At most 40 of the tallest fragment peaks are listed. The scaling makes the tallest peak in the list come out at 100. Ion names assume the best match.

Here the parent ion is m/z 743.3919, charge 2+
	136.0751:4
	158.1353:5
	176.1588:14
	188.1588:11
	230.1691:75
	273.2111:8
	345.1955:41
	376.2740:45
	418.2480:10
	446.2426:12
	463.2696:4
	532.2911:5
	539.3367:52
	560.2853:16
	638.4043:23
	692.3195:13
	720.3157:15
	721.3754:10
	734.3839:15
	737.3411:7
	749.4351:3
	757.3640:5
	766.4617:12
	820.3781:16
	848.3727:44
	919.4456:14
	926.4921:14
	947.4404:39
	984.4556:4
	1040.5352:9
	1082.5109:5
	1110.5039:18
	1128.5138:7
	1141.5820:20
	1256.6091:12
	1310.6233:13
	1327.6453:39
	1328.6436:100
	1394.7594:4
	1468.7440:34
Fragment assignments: 376.2740 y1; 539.3367 y2; 638.4043 y3; 766.4617 y4; 926.4921 y5; 1040.5352 y6; 1141.5820 y7; 345.1955 b1; 446.2426 b2; 560.2853 b3; 720.3157 b4; 848.3727 b5; 947.4404 b6; 1110.5039 b7; 749.4351 y4-17; 418.2480 a2; 532.2911 a3; 692.3195 a4; 820.3781 a5; 919.4456 a6; 1082.5109 a7; 734.3839 parent-18^2; 136.0751 imm. Y; 230.1691 tag ion
First choice: (+229.16)-DTNC(+57.02)QVYK(+229.16) 99%
Modified residues: a TMT 6/10/11-plex tag on the N-terminus, carbamidomethylation on C4 and a TMT 6/10/11-plex tag on K8
Molecular formula: C58[13C]8H106N14[15N]2O20S
Monoisotopic mass: 1484.7699 Da
Error: -0.4 ppm
Explained intensity: 65%
Protein match: ZP domain-containing protein (NEMVEDRAFT_v1g204835, A7S0C8)
Location: 97-104
Species: Nematostella vectensis

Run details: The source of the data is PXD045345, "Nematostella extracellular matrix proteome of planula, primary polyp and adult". Sample source (organism): Nematostella vectensis. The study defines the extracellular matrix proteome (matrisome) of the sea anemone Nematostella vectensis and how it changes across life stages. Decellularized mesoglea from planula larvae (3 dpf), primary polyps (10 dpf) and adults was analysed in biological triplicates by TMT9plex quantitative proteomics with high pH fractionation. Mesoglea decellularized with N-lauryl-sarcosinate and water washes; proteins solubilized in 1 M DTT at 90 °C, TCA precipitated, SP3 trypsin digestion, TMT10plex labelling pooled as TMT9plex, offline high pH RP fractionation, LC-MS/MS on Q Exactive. Sample details: material: decellularized mesoglea (extracellular matrix). Enzyme used for proteolysis: trypsin. What were the spectra measured on? Q Exactive.